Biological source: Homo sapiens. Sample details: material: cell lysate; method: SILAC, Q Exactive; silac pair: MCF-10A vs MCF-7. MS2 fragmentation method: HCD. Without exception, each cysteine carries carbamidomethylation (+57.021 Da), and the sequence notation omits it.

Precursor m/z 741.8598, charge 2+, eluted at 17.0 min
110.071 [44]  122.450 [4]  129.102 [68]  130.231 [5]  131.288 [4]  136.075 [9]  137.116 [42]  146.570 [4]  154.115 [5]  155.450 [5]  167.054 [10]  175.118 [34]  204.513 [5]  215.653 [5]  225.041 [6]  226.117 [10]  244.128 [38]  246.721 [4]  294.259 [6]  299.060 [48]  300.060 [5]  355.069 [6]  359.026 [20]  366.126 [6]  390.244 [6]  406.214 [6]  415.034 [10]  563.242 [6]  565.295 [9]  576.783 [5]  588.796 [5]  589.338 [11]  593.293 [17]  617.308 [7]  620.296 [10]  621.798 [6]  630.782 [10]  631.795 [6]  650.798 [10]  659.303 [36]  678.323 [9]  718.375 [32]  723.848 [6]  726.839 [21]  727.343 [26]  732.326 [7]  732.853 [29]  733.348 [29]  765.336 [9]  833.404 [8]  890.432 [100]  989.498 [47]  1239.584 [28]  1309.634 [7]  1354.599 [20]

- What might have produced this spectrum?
  KDSYVGDEAQSKR
Est. probability: 0.99

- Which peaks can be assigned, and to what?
  - y1+, 175.118
- y3+, 390.244
- y5+, 589.338
- y6+, 718.375
- y7+, 833.404
- y8+, 890.432
- y9+, 989.498
- y10++, 576.783
- y11+, 1239.584
- y11++, 620.296
- y12+, 1354.599
- b2+, 244.128
- b5+, 593.293
- b7+, 765.336
- b2-H2O+, 226.117
- a5+, 565.295
- prec-H2O++, 732.853
- prec-NH3++, 733.348
- internal DSY, 366.126
- immonium Y, 136.075

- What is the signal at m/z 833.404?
  m/z 833.404, ion y7+, the last 7 residues (DEAQSKR), charge 1+.